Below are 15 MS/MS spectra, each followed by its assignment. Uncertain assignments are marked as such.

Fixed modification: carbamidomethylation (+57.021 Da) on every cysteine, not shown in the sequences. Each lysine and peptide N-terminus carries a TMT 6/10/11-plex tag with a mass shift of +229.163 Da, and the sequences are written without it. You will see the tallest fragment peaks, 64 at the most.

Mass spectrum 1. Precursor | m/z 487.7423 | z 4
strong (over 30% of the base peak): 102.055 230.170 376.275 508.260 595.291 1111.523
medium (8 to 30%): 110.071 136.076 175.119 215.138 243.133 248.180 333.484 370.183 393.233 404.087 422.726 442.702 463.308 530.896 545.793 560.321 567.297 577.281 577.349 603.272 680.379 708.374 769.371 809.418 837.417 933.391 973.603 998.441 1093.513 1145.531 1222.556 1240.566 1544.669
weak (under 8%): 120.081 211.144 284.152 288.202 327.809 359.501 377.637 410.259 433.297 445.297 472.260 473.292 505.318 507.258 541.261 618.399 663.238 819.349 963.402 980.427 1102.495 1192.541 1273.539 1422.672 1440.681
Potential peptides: {"YDSLEINDGPNSK, carrying a potassium ion in place of a proton (+37.956 Da) at an undetermined site": "highly likely"}
Peak annotations:
m/z 508.260: b2
m/z 595.291: b3
m/z 230.170: tag ion
m/z 1111.523: y8
m/z 376.275: y1
m/z 102.055: Imm-E
m/z 1222.556: y9-18
m/z 708.374: b4
m/z 837.417: b5
m/z 393.233: b1
m/z 463.308: y2
m/z 1240.566: y9
m/z 567.297: a3
m/z 680.379: a4
m/z 577.281: b3-18
m/z 560.321: y3-17
m/z 136.076: Imm-Y
m/z 998.441: y7
m/z 243.133: int. LE
m/z 442.702: y6^2
m/z 809.418: a5
m/z 1093.513: y8-18
m/z 577.349: y3
m/z 215.138: int. LE-28
m/z 980.427: y7-18
m/z 445.297: y2-18
m/z 1440.681: y11
m/z 1422.672: y11-18

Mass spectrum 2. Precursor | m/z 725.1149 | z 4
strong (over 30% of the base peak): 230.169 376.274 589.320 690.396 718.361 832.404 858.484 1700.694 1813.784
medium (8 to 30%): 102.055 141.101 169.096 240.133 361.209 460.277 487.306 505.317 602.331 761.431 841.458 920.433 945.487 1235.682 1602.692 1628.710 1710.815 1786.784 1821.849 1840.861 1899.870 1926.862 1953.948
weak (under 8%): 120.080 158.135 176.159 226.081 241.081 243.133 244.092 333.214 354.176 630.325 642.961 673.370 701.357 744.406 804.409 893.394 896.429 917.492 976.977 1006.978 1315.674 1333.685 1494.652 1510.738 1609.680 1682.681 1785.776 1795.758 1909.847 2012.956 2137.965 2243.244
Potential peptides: {"MVEENLLEAECDILIPAANEK plus a calcium ion in place of two protons (+37.947 Da), site not determined": "highly likely"}
Peak annotations:
m/z 1700.694: b12
m/z 858.484: y6
m/z 832.404: b5
m/z 376.274: y1
m/z 230.169: tag ion
m/z 718.361: b4
m/z 690.396: y4
m/z 1813.784: b13
m/z 589.320: b3
m/z 169.096: int. PA
m/z 945.487: b6
m/z 505.317: y2
m/z 141.101: int. PA-28
m/z 761.431: y5
m/z 460.277: b2
m/z 102.055: Imm-E
m/z 1926.862: b14
m/z 361.209: b1
m/z 487.306: y2-18
m/z 1710.815: y13
m/z 1821.849: y14-18
m/z 841.458: y6-17
m/z 240.133: int. PAA
m/z 1786.784: a13 M+1
m/z 920.433: y14^2
m/z 602.331: y3-17
m/z 1510.738: y11
m/z 1333.685: y10-17
m/z 804.409: a5
m/z 1682.681: b12-18
m/z 226.081: int. EN-18
m/z 244.092: int. EN
m/z 976.977: y15^2
m/z 1909.847: b14-17
m/z 917.492: a6
m/z 243.133: int. LE
m/z 1785.776: a13
m/z 354.176: int. PAAN
m/z 333.214: a1
m/z 673.370: y4-17
m/z 1795.758: b13-18
m/z 744.406: y5-17

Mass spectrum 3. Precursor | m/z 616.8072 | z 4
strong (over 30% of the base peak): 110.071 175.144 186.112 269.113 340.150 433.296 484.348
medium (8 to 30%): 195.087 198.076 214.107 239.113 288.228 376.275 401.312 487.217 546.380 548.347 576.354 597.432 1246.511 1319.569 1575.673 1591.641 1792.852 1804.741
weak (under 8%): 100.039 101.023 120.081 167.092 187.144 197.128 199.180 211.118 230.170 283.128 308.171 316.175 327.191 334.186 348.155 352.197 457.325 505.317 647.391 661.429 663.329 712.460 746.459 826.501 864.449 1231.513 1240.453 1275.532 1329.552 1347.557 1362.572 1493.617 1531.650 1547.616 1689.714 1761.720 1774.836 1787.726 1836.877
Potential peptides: {"FDGNITEAEM[+15.9949]EAILAAEK and a calcium ion in place of two protons (+37.947 Da), position not fixed by the fragments": "about even"}
Peak annotations:
m/z 376.275: y1
m/z 1591.641: b12
m/z 576.354: y3
m/z 647.391: y4
m/z 505.317: y2
m/z 663.329: b4
m/z 230.170: tag ion
m/z 120.081: Imm-F

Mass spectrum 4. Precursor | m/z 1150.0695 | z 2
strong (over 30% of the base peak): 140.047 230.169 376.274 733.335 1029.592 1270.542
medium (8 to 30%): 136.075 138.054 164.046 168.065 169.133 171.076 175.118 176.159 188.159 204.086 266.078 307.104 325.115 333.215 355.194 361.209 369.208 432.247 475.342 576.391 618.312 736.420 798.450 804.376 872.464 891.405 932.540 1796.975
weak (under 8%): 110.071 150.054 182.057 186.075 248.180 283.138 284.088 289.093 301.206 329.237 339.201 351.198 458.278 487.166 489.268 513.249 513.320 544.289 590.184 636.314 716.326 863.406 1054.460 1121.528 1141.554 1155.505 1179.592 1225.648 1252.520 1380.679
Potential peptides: {"MAGEDASYTDPPVCTVK": "almost certain"}
Peak annotations:
m/z 1029.592: y7
m/z 230.169: tag ion
m/z 1270.542: b10
m/z 733.335: b5
m/z 376.274: y1
m/z 361.209: b1
m/z 736.420: y4
m/z 891.405: b7
m/z 432.247: b2
m/z 475.342: y2
m/z 618.312: b4
m/z 932.540: y6
m/z 333.215: a1
m/z 804.376: b6
m/z 576.391: y3
m/z 136.075: Imm-Y
m/z 1054.460: b8
m/z 1252.520: b10-18
m/z 1141.554: prec-17^2
m/z 489.268: b3
m/z 863.406: a7
m/z 1155.505: b9

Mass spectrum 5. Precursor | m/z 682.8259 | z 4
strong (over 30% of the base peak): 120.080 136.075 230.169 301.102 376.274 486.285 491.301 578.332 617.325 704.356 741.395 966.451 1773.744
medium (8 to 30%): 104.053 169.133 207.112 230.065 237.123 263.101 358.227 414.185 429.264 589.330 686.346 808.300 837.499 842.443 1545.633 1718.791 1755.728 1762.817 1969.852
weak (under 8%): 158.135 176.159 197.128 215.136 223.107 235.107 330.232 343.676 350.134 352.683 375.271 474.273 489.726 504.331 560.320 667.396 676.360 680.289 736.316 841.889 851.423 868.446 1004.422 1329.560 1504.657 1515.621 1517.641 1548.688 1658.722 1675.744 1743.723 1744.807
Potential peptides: {"QAGMSFDPVESELDLTYSDK, carrying a potassium ion in place of a proton (+37.956 Da) at an undetermined site": "highly likely"}
Peak annotations:
m/z 376.274: y1
m/z 120.080: Imm-F
m/z 578.332: y3
m/z 136.075: Imm-Y
m/z 1773.744: b14
m/z 966.451: b7
m/z 486.285: b3
m/z 230.169: tag ion
m/z 617.325: b4
m/z 741.395: y4
m/z 704.356: b5
m/z 491.301: y2
m/z 104.053: Imm-M
m/z 358.227: b1
m/z 169.133: int. PV-28
m/z 686.346: b5-18
m/z 429.264: b2
m/z 1545.633: b12
m/z 207.112: int. SF-28
m/z 589.330: a4
m/z 1762.817: y13
m/z 1755.728: b14-18
m/z 842.443: y5
m/z 263.101: int. FD
m/z 197.128: int. PV
m/z 235.107: int. SF
m/z 1329.560: b10
m/z 851.423: b6
m/z 676.360: a5
m/z 350.134: int. SFD
m/z 1744.807: y13-18
m/z 330.232: a1
m/z 560.320: y3-18
m/z 1517.641: a12
m/z 215.136: int. LT
m/z 474.273: y2-17
m/z 1658.722: b13
m/z 1548.688: y11-18

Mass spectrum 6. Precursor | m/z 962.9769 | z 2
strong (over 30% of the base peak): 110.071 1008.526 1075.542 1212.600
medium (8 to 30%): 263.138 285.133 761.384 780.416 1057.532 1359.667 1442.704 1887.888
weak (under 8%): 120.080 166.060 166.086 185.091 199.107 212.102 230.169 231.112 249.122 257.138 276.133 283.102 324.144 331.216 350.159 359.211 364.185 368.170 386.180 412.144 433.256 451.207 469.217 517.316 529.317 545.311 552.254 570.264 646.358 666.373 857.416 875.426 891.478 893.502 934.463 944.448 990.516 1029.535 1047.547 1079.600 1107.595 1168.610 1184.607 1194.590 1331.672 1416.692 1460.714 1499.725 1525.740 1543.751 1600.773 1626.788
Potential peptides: {"ESVTDNSIHFTTTPF": "almost certain"}
Peak annotations:
m/z 110.071: Imm-H
m/z 1212.600: b9
m/z 1075.542: b8
m/z 263.138: y2
m/z 761.384: b5
m/z 285.133: int. HF
m/z 1359.667: b10
m/z 1057.532: b8-18
m/z 1442.704: b11-18
m/z 1184.607: a9
m/z 944.448: b7-18
m/z 1047.547: a8
m/z 875.426: b6
m/z 1460.714: b11
m/z 257.138: int. HF-28
m/z 120.080: Imm-F
m/z 545.311: b3
m/z 230.169: tag ion
m/z 359.211: b1
m/z 1331.672: a10
m/z 646.358: b4
m/z 1543.751: b12-18
m/z 386.180: int. HFT
m/z 166.086: y1
m/z 364.185: y3
m/z 249.122: int. FT
m/z 1194.590: b9-18
m/z 331.216: a1
m/z 368.170: int. HFT-18
m/z 517.316: a3
m/z 231.112: int. FT-18
m/z 199.107: int. TP
m/z 857.416: b6-18

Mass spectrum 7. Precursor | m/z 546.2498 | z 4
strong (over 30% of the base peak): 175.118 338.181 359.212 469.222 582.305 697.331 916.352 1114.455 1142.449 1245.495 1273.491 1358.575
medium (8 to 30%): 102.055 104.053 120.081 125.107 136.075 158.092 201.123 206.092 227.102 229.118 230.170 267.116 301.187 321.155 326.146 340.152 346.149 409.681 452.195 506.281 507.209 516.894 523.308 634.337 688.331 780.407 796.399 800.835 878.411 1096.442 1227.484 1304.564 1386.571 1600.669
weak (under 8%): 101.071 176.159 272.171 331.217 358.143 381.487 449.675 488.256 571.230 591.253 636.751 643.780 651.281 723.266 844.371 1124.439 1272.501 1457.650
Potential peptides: {"EFQEDPEMLVDLMYR + a calcium ion in place of two protons (+37.947 Da) (site open)": "highly likely"}
Peak annotations:
m/z 1142.449: b7
m/z 697.331: y5
m/z 175.118: y1
m/z 469.222: y3
m/z 1273.491: b8
m/z 582.305: y4
m/z 1245.495: a8
m/z 1358.575: a9
m/z 338.181: y2
m/z 1114.455: a7
m/z 916.352: b5
m/z 359.212: b1
m/z 104.053: Imm-M
m/z 321.155: y2-17
m/z 120.081: Imm-F
m/z 201.123: int. DL-28
m/z 136.075: Imm-Y
m/z 506.281: b2
m/z 1386.571: b9
m/z 230.170: tag ion
m/z 227.102: int. PE
m/z 796.399: y6
m/z 229.118: int. DL
m/z 102.055: Imm-E
m/z 1600.669: b11
m/z 634.337: b3
m/z 158.092: y1-17
m/z 452.195: y3-17
m/z 331.217: a1
m/z 358.143: int. PEM
m/z 101.071: Imm-Q
m/z 1124.439: b7-18

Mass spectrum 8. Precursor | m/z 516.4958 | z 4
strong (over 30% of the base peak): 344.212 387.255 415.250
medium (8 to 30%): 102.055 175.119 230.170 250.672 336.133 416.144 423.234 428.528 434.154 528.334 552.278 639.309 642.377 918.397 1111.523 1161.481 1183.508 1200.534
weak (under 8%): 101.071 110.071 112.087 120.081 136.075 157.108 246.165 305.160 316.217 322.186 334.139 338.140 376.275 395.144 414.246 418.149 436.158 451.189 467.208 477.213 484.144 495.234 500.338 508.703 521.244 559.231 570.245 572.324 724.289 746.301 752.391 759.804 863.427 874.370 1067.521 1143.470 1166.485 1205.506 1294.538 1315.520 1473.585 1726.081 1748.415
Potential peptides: {"NAINSETADQLSETFR with a calcium ion in place of two protons (+37.947 Da); the site is not settled": "highly likely"}
Peak annotations:
m/z 415.250: b2
m/z 344.212: b1
m/z 387.255: a2
m/z 1183.508: b9
m/z 528.334: b3
m/z 175.119: y1
m/z 639.309: y5
m/z 423.234: y3
m/z 230.170: tag ion
m/z 552.278: y4
m/z 642.377: b4
m/z 102.055: Imm-E
m/z 1166.485: b9-17
m/z 120.081: Imm-F
m/z 305.160: y2-17
m/z 101.071: Imm-Q
m/z 1294.538: b10-17
m/z 508.703: y8-17^2
m/z 322.186: y2
m/z 500.338: a3
m/z 759.804: y13-17^2
m/z 112.087: Imm-R-17
m/z 316.217: a1
m/z 863.427: y7-17
m/z 157.108: y1-18
m/z 1205.506: y10
m/z 752.391: y6

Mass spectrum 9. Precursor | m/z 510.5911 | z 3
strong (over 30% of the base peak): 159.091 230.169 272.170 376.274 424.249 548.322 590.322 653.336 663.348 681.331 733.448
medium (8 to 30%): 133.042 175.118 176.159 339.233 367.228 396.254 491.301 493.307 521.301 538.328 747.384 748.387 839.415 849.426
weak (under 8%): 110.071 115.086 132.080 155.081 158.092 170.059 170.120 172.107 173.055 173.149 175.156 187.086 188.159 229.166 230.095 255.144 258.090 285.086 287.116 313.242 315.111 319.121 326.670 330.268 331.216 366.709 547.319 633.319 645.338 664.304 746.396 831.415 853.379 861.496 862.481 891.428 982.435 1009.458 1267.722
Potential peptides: {"HGPCWDGDK": "almost certain"}
Peak annotations:
m/z 424.249: b2
m/z 653.336: a4
m/z 159.091: Imm-W
m/z 548.322: y3
m/z 230.169: tag ion
m/z 376.274: y1
m/z 681.331: b4
m/z 663.348: y4
m/z 491.301: y2
m/z 521.301: b3
m/z 493.307: a3
m/z 849.426: y5
m/z 367.228: b1
m/z 339.233: a1
m/z 133.042: Imm-C(cam)
m/z 396.254: a2
m/z 258.090: int. PC
m/z 645.338: y4-18
m/z 230.095: int. PC-28
m/z 315.111: int. GPC
m/z 110.071: Imm-H
m/z 155.081: int. GP
m/z 982.435: b6
m/z 1009.458: y6
m/z 831.415: y5-18
m/z 173.055: int. DG

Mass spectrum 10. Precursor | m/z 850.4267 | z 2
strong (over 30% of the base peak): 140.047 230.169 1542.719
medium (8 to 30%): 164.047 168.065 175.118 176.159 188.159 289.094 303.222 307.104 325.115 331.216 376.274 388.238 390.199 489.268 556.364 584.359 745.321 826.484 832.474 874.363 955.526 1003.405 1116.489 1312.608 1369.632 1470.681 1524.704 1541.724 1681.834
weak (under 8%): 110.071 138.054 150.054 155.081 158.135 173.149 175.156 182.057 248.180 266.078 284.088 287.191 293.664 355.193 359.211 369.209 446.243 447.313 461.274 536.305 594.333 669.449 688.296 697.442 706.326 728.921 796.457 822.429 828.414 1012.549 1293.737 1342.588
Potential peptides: {"ESMEGLTN[+0.9840]ACK with an M+1 precursor": "about even", "ESMEGLTNACK with an M+2 precursor": "less likely"}
A deamidated peptide is hard to tell from a heavier isotope of the unmodified one.
Peak annotations (top candidate):
m/z 230.169: tag ion
m/z 331.216: a1
m/z 376.274: y1
m/z 359.211: b1
m/z 446.243: b2
m/z 536.305: y2
m/z 706.326: b4

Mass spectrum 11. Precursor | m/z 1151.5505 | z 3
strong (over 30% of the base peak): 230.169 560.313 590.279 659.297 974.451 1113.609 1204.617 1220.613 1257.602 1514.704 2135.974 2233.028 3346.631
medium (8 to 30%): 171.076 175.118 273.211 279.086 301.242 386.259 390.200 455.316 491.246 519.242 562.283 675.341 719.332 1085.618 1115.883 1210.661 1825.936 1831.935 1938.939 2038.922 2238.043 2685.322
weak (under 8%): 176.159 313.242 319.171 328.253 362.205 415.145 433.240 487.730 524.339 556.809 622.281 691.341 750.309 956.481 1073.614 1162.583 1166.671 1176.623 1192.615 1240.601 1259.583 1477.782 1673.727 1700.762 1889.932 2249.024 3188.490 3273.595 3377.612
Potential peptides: {"CEACP[+15.9949]KPPP[+15.9949]GPAGEP[+15.9949]GSP[+15.9949]GLP[+15.9949]GEDGAIGSR": "about even", "CEACPKP[+15.9949]PP[+15.9949]GPAGEP[+15.9949]GSP[+15.9949]GLP[+15.9949]GEDGAIGSR": "less likely"}
The fragments leave the site open.
Peak annotations (top candidate):
m/z 560.313: y6
m/z 230.169: tag ion
m/z 2233.028: y24
m/z 1220.613: b6
m/z 974.451: y10
m/z 1514.704: y16
m/z 590.279: b3
m/z 1257.602: y13
m/z 2135.974: y23
m/z 519.242: b2
m/z 2038.922: y22
m/z 390.200: b1
m/z 491.246: a2
m/z 562.283: a3
m/z 455.316: int. KP
m/z 175.118: y1
m/z 1938.939: b14
m/z 675.341: y7
m/z 171.076: int. P[+15.9949]G
m/z 2685.322: y26-18
m/z 319.171: y3
m/z 750.309: b4
m/z 1192.615: a6
m/z 1700.762: y18
m/z 415.145: int. P[+15.9949]GED
m/z 362.205: a1
m/z 487.730: y10^2

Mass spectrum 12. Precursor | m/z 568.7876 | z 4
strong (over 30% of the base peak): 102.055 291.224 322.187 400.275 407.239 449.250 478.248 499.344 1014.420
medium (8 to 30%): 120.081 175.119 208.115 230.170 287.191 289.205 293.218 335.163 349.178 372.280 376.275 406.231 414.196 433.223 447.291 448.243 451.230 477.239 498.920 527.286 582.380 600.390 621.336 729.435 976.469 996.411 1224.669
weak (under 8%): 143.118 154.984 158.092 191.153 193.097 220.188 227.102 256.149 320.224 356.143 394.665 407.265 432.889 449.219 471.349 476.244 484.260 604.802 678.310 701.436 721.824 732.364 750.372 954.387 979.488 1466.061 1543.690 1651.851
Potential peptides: {"GLVTETSLLDPEEGIEFR and a calcium ion in place of two protons (+37.947 Da), position not fixed by the fragments": "highly likely"}
Peak annotations:
m/z 1014.420: y8
m/z 400.275: b2
m/z 499.344: b3
m/z 322.187: y2
m/z 102.055: Imm-E
m/z 175.119: y1
m/z 621.336: y5
m/z 120.081: Imm-F
m/z 582.380: b4-18
m/z 996.411: y8-18
m/z 372.280: a2
m/z 600.390: b4
m/z 451.230: y3
m/z 287.191: b1
m/z 729.435: b5
m/z 230.170: tag ion
m/z 433.223: y3-18
m/z 750.372: y6
m/z 471.349: a3
m/z 732.364: y6-18
m/z 1543.690: y13
m/z 158.092: y1-17
m/z 721.824: y12^2
m/z 701.436: a5
m/z 678.310: y11^2

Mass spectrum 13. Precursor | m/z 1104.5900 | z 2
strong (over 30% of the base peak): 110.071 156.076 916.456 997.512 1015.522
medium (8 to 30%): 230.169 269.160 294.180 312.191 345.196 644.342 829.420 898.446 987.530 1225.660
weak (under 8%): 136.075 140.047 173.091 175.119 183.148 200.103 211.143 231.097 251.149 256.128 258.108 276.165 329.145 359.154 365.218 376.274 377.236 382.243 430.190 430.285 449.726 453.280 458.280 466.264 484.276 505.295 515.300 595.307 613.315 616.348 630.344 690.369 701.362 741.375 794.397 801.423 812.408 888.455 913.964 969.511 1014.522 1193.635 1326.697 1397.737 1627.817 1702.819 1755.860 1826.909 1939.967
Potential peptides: {"DLGEGQSVPLTATEQALLH": "almost certain"}
Peak annotations:
m/z 156.076: y1
m/z 1015.522: b8
m/z 916.456: b7
m/z 997.512: b8-18
m/z 110.071: Imm-H
m/z 269.160: y2
m/z 829.420: b6
m/z 230.169: tag ion
m/z 987.530: a8
m/z 1225.660: b10
m/z 345.196: b1
m/z 644.342: b4
m/z 312.191: int. PLT
m/z 898.446: b7-18
m/z 294.180: int. PLT-18
m/z 1397.737: b12
m/z 458.280: b2
m/z 382.243: y3
m/z 690.369: y13^2
m/z 1326.697: b11
m/z 1627.817: b14
m/z 1193.635: y11
m/z 888.455: a7
m/z 701.362: b5
m/z 251.149: y2-18
m/z 183.148: int. PL-28
m/z 613.315: int. PLTATE
m/z 200.103: int. QA
m/z 453.280: y4
m/z 211.143: int. PL
m/z 359.154: int. TEQ
m/z 430.285: a2
m/z 794.397: y7-17
m/z 515.300: b3
m/z 430.190: int. ATEQ
m/z 258.108: int. EQ
m/z 484.276: int. PLTAT
m/z 616.348: a4
m/z 801.423: a6
m/z 173.091: int. TA
m/z 1826.909: b16
m/z 231.097: int. TE
m/z 329.145: int. EQA

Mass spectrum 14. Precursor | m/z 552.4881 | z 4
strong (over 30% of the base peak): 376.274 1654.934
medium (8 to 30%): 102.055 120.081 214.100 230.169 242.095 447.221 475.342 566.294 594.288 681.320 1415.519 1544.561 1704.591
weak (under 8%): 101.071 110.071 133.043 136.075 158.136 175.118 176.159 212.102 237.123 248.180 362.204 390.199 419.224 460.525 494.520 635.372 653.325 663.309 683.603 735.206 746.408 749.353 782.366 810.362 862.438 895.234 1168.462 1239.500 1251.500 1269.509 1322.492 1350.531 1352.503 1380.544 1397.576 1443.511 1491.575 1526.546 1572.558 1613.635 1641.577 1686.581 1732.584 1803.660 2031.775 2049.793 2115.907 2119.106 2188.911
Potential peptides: {"CGFSEQGYSCECVK with a calcium ion in place of two protons (+37.947 Da) (unlocalised)": "highly likely"}
Peak annotations:
m/z 376.274: y1
m/z 120.081: Imm-F
m/z 447.221: b2
m/z 230.169: tag ion
m/z 1544.561: a11
m/z 1704.591: a12
m/z 475.342: y2
m/z 594.288: b3
m/z 102.055: Imm-E
m/z 681.320: b4
m/z 566.294: a3
m/z 635.372: y3
m/z 1397.576: y9
m/z 1269.509: y8
m/z 810.362: b5
m/z 390.199: b1
m/z 1732.584: b12
m/z 1380.544: y9-17
m/z 663.309: b4-18
m/z 1572.558: b11
m/z 101.071: Imm-Q
m/z 136.075: Imm-Y
m/z 782.366: a5
m/z 133.043: Imm-C(cam)
m/z 362.204: a1
m/z 1613.635: y11
m/z 653.325: a4
m/z 419.224: a2
m/z 1251.500: y8-18

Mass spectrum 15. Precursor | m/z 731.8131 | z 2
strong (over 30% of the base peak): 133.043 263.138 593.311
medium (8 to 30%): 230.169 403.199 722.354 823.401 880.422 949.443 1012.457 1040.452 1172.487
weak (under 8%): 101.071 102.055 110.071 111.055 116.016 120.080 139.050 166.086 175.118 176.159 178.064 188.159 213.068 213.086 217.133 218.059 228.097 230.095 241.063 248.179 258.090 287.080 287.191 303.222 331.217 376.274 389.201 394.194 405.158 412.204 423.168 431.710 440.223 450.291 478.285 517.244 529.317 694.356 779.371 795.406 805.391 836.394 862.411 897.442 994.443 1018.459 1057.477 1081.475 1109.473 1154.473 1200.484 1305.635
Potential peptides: {"TFDETGCCPF": "almost certain"}
Peak annotations:
m/z 263.138: y2
m/z 593.311: b3
m/z 133.043: Imm-C(cam)
m/z 722.354: b4
m/z 1012.457: a7
m/z 880.422: b6
m/z 1172.487: a8
m/z 823.401: b5
m/z 1040.452: b7
m/z 230.169: tag ion
m/z 331.217: b1
m/z 478.285: b2
m/z 423.168: y3
m/z 405.158: y3-18
m/z 120.080: Imm-F
m/z 795.406: a5
m/z 694.356: a4
m/z 1200.484: b8
m/z 102.055: Imm-E
m/z 166.086: y1
m/z 805.391: b5-18
m/z 862.411: b6-18
m/z 303.222: a1
m/z 258.090: int. CP
m/z 450.291: a2
m/z 218.059: int. GC
m/z 230.095: int. CP-28

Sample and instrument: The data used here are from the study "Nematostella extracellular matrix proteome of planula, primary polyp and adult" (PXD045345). Taxon: Nematostella vectensis. Proteins were subjected to digestion with trypsin. Instrument for these spectra: Q Exactive.